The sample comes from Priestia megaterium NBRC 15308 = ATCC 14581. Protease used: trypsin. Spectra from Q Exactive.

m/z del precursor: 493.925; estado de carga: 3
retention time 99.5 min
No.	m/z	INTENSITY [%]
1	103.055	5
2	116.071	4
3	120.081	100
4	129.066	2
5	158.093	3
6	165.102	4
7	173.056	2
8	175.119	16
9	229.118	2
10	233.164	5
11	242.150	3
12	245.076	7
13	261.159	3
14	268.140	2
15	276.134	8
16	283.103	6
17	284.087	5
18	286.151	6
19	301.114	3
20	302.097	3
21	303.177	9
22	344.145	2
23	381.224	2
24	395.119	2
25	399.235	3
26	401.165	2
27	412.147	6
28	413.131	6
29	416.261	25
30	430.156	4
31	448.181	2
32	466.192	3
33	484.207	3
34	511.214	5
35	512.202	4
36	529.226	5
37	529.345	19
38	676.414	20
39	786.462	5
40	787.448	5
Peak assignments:
175.119 y1
303.177 y2
416.261 y3
529.345 y4
676.414 y5
301.114 b3
430.156 b4
529.226 b5
286.151 y2-NH3
399.235 y3-NH3
787.448 y6-NH3
283.103 b3-H2O
284.087 b3-NH3
412.147 b4-H2O
413.131 b4-NH3
511.214 b5-H2O
512.202 b5-NH3
158.093 a2
173.056 internal GD
229.118 internal EV
233.164 internal FL-CO
242.150 internal LQ
245.076 internal DE
261.159 internal FL
276.134 internal FQ
302.097 internal GDE
344.145 internal DEV
401.165 internal GDEV
120.081 imm(F)
First choice: QGDEVFQFLLQR - very high
Mods: none
Calculated mass: 1478.7518 Da